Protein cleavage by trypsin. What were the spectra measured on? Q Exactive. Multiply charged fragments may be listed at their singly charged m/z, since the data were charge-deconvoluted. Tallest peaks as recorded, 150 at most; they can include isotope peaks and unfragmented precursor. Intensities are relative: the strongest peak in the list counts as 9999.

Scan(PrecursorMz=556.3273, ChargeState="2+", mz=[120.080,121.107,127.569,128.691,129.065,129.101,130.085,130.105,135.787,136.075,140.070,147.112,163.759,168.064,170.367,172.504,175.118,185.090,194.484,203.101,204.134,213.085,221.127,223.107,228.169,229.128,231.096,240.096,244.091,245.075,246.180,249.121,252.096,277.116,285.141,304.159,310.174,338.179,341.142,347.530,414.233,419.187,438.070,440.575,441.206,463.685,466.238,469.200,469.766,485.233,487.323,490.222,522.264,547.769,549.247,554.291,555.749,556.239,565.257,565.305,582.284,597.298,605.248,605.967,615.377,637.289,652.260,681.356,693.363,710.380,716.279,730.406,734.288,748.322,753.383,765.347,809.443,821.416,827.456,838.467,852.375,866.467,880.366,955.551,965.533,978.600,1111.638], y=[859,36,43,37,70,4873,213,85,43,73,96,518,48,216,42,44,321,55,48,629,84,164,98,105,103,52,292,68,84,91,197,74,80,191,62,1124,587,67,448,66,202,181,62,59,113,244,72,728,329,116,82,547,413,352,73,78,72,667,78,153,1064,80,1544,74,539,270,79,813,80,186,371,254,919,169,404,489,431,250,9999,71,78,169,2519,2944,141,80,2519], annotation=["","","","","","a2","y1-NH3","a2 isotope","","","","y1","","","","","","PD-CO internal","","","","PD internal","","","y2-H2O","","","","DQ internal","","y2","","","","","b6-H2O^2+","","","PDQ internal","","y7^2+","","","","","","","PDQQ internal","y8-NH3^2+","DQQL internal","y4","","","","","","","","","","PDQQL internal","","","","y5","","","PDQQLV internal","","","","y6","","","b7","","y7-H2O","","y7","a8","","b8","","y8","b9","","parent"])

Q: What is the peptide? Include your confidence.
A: GVKPDQQLVK (99%)

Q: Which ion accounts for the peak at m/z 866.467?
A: The ion at m/z 866.467 is b8, corresponding to the first 8 residues (GVKPDQQL), charge 1+.

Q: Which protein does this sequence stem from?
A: Signal recognition particle subunit SRP54, chloroplastic (FFC, P37107), residues 143 to 152 (not unique: other genes encoding it, 1).

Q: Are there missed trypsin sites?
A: None.